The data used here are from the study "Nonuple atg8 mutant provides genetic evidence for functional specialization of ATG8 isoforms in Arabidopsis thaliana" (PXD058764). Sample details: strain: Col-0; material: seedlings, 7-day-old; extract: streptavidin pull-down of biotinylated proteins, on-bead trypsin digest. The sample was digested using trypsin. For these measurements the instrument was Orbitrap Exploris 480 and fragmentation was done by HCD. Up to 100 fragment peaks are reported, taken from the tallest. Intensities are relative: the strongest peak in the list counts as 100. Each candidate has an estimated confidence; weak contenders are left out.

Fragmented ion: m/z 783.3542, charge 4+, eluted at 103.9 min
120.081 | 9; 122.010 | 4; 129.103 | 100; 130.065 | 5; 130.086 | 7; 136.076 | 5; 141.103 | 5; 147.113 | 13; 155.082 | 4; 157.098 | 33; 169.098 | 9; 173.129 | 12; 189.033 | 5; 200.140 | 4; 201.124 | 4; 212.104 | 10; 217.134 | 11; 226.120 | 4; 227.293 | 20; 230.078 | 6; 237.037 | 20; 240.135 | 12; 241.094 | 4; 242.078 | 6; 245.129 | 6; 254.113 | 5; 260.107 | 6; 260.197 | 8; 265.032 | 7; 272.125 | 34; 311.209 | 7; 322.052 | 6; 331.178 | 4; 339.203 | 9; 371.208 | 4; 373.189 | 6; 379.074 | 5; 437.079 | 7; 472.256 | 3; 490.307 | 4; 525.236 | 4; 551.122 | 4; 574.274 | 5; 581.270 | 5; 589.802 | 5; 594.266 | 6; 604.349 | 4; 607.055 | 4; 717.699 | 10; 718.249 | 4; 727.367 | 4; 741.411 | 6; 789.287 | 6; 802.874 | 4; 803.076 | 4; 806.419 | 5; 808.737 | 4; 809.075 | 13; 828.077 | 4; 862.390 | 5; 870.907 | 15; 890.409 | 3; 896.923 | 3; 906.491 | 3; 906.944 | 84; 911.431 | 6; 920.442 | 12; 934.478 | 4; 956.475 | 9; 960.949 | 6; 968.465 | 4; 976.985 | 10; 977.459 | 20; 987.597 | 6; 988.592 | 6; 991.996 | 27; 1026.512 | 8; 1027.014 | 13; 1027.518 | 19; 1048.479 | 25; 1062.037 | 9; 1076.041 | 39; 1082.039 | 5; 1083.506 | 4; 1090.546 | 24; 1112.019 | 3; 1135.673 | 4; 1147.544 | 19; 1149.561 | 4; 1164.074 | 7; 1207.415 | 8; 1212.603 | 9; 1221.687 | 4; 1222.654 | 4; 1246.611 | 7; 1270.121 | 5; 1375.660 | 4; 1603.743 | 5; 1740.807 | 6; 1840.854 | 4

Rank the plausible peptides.
GVDC[Methylthio]GDGGPFGAVIVHNNEVVASC[Methylthio]HNMVLK
Posterior probability: 0.99

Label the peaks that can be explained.
147.113 (y1) | 260.197 (y2) | 490.307 (y4) | 604.349 (y5) | 741.411 (y6) | 371.208 (y6++) | 890.409 (y7) | 1048.479 (y9) | 1147.544 (y10) | 574.274 (y10++) | 1246.611 (y11) | 1375.660 (y12) | 1603.743 (y14) | 1740.807 (y15) | 870.907 (y15++) | 920.442 (y16++) | 976.985 (y17++) | 1026.512 (y18++) | 1062.037 (y19++) | 1090.546 (y20++) | 727.367 (y20+++) | 1164.074 (y21++) | 1212.603 (y22++) | 808.737 (y22+++) | 157.098 (b2) | 272.125 (b3) | 130.086 (y1-NH3) | 862.390 (y15-NH3++) | 911.431 (y16-H2O++) | 968.465 (y17-NH3++) | 1082.039 (y20-NH3++) | 254.113 (b3-H2O) | 129.103 (a2) | 155.082 (int GP) | 212.104 (int GGP) | 217.134 (int PF-CO) | 230.078 (int GDG) | 237.037 (int SC[Methylthio]) | 245.129 (int PF) | 265.032 (int DC[Methylthio]) | 322.052 (int DC[Methylthio]G) | 373.189 (int PFGA) | 379.074 (int C[Methylthio]GDG) | 437.079 (int DC[Methylthio]GD) | 472.256 (int PFGAV) | 120.081 (immonium F) | 1027.014 (y18++ M+1) | 1027.518 (y18++ M+2)

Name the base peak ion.
Ion a2 is the peak at m/z 129.103: the first 2 residues (GV), charge 1+, minus CO.

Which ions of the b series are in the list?
b2 and b3.

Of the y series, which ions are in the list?
y1, y2, y4, y5, y6, y7, y9, y10, y11, y12, y14, y15, y16, y17, y18, y19, y20, y21 and y22.

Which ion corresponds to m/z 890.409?
m/z: 890.409 | Ion: y7 | Description: the last 7 residues (CHNMVLK), charge 1+